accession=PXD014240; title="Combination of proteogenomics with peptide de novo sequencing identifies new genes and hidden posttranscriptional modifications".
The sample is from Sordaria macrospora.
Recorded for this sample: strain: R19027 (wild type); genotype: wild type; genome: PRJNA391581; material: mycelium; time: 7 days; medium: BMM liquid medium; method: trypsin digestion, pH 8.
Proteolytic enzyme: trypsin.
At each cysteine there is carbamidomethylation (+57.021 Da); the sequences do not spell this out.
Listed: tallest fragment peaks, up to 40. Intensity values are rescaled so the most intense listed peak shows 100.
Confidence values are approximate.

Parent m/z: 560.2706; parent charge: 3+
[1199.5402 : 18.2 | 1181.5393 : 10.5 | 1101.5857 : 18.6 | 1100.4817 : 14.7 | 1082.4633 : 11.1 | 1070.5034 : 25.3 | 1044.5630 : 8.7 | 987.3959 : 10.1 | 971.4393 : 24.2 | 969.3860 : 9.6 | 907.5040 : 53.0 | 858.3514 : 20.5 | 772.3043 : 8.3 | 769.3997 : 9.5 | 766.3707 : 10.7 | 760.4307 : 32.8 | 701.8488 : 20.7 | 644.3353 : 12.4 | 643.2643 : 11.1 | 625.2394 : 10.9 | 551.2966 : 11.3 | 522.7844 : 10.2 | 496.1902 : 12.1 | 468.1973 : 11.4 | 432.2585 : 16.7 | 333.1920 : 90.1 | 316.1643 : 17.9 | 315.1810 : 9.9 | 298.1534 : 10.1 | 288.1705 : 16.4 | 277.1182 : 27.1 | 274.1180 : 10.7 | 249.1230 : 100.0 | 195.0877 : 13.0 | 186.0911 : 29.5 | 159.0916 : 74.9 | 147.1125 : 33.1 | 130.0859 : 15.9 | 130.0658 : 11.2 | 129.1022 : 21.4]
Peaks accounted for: 147.1125 -> y(1) +K; 333.1920 -> y(2) +W; 432.2585 -> y(3) +V; 760.4307 -> y(6) +SQL; 907.5040 -> y(7) +F; 1044.5630 -> y(8) +H; 522.7844 -> y(8)++; 1101.5857 -> y(9) +G; 551.2966 -> y(9)++; 644.3353 -> y(10)++ +W; 701.8488 -> y(11)++ +D; 766.3707 -> y(12)++ +E; 277.1182 -> b(2) +FE; 772.3043 -> b(6); 129.1022 -> y(1)-H2O; 130.0859 -> y(1)-NH3; 315.1810 -> y(2)-H2O; 316.1643 -> y(2)-NH3; 249.1230 -> a(2); 195.0877 -> internal-GH; 496.1902 -> internal-DWGH; 159.0916 -> immonium W
Sequence: FEDWGHFSQLVWK, probability 99%
PTMs: none
Formula: C82H107N19O20
Error: -2.4 ppm
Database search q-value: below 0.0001
Organism: Sordaria macrospora